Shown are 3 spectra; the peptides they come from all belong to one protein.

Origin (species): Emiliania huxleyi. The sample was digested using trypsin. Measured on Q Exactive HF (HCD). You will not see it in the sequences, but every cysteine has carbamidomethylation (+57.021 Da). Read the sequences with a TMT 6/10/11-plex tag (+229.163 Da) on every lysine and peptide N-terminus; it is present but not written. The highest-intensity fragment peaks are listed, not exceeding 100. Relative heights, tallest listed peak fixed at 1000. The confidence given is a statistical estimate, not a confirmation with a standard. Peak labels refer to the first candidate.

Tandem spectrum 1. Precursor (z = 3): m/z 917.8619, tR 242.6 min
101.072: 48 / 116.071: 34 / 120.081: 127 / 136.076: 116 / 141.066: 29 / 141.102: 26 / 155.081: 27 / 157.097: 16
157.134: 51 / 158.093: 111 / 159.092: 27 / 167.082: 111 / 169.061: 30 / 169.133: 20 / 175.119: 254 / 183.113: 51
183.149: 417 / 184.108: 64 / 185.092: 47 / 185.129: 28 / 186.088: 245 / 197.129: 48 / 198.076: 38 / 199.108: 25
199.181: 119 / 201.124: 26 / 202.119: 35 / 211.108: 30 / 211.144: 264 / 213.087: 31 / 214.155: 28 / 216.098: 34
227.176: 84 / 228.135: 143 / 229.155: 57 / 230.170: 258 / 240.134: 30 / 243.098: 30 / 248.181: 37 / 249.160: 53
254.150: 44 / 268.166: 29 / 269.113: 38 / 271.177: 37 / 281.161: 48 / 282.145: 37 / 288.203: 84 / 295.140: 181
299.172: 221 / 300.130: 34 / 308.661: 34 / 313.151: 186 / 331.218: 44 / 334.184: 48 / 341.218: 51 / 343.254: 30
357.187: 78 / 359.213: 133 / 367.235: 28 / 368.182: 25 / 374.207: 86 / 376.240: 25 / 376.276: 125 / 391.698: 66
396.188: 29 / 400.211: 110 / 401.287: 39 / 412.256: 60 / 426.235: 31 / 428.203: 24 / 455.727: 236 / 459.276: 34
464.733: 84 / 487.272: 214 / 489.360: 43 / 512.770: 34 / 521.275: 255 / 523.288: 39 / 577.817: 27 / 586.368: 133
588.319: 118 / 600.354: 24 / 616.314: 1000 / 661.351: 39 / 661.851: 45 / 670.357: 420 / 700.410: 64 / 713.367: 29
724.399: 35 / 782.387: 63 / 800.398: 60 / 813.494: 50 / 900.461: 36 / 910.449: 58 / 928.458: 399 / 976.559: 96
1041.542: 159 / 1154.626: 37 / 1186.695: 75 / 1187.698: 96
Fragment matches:
* 101.07 = imm. Q
* 136.08 = imm. Y
* 158.09 = y1-NH3
* 175.12 = y1
* 230.17 = intact tag
* 271.18 = y2-NH3
* 288.20 = y2
* 295.14 = internal-PSQ-H2O
* 299.17 = internal-LNA
* 300.13 = internal-NGQ
* 313.15 = internal-PSQ
* 331.22 = a1
* 341.22 = internal-LLN
* 359.21 = b1
* 374.21 = internal-PLY
* 401.29 = y3
* 412.26 = internal-LLNA
* 426.24 = internal-PSQL
* 459.28 = a2
* 487.27 = b2
* 586.37 = y5
* 588.32 = a3
* 616.31 = b3
* 700.41 = y6
* 713.37 = b4
* 782.39 = b5-H2O
* 800.40 = b5
* 813.49 = y7
* 900.46 = a6
* 910.45 = b6-H2O
* 928.46 = b6
* 976.56 = y8
* 1041.54 = b7
* 1154.63 = b8
* 1186.70 = y10
* 1187.70 = y10 iso1
Proposed sequence: EQEPSQLLNAILPLYLNGQILR
Posterior probability: 99%

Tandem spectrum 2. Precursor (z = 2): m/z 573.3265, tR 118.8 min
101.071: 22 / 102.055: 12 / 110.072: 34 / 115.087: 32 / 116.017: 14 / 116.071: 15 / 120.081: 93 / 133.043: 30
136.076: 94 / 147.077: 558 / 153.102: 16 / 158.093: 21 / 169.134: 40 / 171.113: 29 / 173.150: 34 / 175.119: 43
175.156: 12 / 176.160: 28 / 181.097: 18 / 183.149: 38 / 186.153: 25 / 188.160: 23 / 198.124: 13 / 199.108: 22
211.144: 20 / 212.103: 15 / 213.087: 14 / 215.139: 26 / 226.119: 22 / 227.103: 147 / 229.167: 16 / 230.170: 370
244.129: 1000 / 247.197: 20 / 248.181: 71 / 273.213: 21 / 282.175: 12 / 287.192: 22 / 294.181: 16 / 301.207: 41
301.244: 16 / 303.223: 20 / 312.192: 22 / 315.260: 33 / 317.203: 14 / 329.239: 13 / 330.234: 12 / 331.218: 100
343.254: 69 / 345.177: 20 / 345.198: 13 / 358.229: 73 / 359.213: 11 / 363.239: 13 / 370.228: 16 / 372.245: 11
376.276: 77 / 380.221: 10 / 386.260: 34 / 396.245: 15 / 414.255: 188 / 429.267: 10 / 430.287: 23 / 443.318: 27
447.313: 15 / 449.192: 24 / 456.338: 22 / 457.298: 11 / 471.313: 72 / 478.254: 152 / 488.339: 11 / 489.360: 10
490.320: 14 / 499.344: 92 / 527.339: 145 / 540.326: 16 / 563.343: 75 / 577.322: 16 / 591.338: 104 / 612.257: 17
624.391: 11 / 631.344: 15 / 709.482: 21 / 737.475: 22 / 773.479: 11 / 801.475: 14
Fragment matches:
* 101.07 = imm. Q
* 147.08 = y1
* 171.11 = internal-TP-CO
* 181.10 = internal-TP-H2O
* 183.15 = internal-IP-CO
* 199.11 = internal-TP
* 211.14 = internal-IP
* 215.14 = internal-LT
* 226.12 = y2-H2O
* 227.10 = y2-NH3
* 230.17 = intact tag
* 244.13 = y2
* 294.18 = internal-PLT-H2O
* 303.22 = a1
* 312.19 = internal-PLT
* 331.22 = b1
* 345.18 = y3
* 414.26 = b2-CH4SO
* 478.25 = b2
* 527.34 = b3-CH4SO
* 563.34 = a3
* 591.34 = b3
* 624.39 = b4-CH4SO
* 737.48 = b5-CH4SO
* 773.48 = a5
* 801.48 = b5
Proposed sequence: TM[+15.9949]IPLTPQ
Posterior probability: 98%

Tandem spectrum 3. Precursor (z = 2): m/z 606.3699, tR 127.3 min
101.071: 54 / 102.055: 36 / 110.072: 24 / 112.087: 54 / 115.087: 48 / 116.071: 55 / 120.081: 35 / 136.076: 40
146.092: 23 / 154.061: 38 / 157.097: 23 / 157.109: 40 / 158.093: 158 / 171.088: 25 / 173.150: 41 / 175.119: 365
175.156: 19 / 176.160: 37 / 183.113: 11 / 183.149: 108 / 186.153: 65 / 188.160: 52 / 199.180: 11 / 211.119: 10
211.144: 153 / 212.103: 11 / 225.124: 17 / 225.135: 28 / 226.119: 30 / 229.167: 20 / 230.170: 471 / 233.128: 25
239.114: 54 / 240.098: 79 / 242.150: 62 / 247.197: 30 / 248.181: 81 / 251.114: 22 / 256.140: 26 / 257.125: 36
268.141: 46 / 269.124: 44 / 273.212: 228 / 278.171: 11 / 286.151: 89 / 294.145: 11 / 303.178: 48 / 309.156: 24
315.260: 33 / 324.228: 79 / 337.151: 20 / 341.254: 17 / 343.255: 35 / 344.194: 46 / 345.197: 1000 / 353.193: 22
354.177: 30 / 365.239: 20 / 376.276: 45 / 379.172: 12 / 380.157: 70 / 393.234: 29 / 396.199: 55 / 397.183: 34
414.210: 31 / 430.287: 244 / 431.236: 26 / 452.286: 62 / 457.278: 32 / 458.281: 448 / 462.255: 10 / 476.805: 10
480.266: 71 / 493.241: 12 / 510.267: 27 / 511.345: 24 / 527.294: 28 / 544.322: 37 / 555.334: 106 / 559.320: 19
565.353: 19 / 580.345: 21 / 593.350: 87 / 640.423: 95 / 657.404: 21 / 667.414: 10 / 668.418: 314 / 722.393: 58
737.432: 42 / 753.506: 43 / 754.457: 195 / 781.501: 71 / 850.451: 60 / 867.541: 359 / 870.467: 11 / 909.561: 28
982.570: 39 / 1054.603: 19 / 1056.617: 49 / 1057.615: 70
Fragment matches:
* 101.07 = imm. Q
* 112.09 = imm. R-NH3
* 157.11 = y1-H2O
* 158.09 = y1-NH3
* 175.12 = y1
* 183.15 = internal-IP-CO
* 211.14 = internal-IP
* 230.17 = intact tag
* 242.15 = internal-LQ
* 257.13 = internal-QQ
* 286.15 = y2-NH3
* 303.18 = y2
* 324.23 = internal-IPL
* 345.20 = b1
* 414.21 = y3-NH3
* 430.29 = a2
* 431.24 = y3
* 452.29 = internal-PLLQ
* 458.28 = b2
* 527.29 = y4-NH3
* 544.32 = y4
* 555.33 = b3
* 580.35 = internal-PLLQQ
* 640.42 = a4
* 657.40 = y5
* 668.42 = b4
* 737.43 = y6-NH3
* 753.51 = a5
* 754.46 = y6
* 781.50 = b5
* 867.54 = y7
* 909.56 = b6
Proposed sequence: DIPLLQQR
Posterior probability: 99%

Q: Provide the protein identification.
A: F-ATPase gamma subunit (ATPase, R1DKU4).

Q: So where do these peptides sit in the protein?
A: DIPLLQQR (103-110), TMIPLTPQ (233-240), EQEPSQLLNAILPLYLNGQILR (281-302).

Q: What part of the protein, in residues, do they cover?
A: Of the 359 residues in the protein, the peptides cover 38, or 11%.